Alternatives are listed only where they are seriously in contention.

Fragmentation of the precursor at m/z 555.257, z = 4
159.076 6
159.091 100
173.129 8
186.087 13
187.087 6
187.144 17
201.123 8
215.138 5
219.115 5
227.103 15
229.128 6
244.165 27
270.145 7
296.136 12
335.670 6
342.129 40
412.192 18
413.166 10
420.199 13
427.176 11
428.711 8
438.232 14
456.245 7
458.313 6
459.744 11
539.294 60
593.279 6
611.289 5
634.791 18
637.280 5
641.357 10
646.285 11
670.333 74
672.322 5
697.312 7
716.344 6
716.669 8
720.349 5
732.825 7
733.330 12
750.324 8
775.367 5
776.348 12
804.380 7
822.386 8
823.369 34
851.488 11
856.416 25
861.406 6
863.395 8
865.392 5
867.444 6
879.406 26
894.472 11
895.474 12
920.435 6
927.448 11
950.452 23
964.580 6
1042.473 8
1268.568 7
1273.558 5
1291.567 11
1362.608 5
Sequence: AGGATPHTWAPEDAWMGTHPK
Confidence: almost certain
Modifications: none | Chemical formula: C99H140N28O29S | Bonds covered: 10 of 20 | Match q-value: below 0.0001 | Protein match: tRNA-splicing endonuclease subunit SEN15 (LOC113835578, A0A3L7HQM1) | Position in protein: 23-43 | Organism: Cricetulus griseus | Neutral mass: 2216.999 Da
Marked peaks:
* 159.091 = immonium W
* 670.333 = y6
* 539.294 = y5
* 342.129 = internal PED
* 244.165 = y2
* 879.406 = b9
* 856.416 = y7
* 950.452 = b10
* 634.791 = y11^2
* 227.103 = internal PE
* 420.199 = y7-NH3^2
* 186.087 = b3
* 296.136 = internal GTH
* 427.176 = internal MGTH
* 927.448 = y8
* 1291.567 = b13
* 646.285 = b13^2
* 413.166 = internal APED
* 428.711 = y7^2
* 1042.473 = y9
* 270.145 = internal ATP
* 697.312 = y19^3
* 1268.568 = y11
* 861.406 = b9-H2O
* 159.076 = internal GT
* 335.670 = y6^2
* 593.279 = internal PHTWA
* 637.280 = b13-H2O^2
* 1362.608 = b14
* 1273.558 = b13-H2O

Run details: This one is from Cricetulus griseus. The sample: strain: CHO-K1 (monoclonal antibody producing); material: cells; medium: SFM-II; treatment: 37 °C (no shift). The protease here was trypsin. Fragmentation by HCD; spectra measured on Orbitrap Eclipse.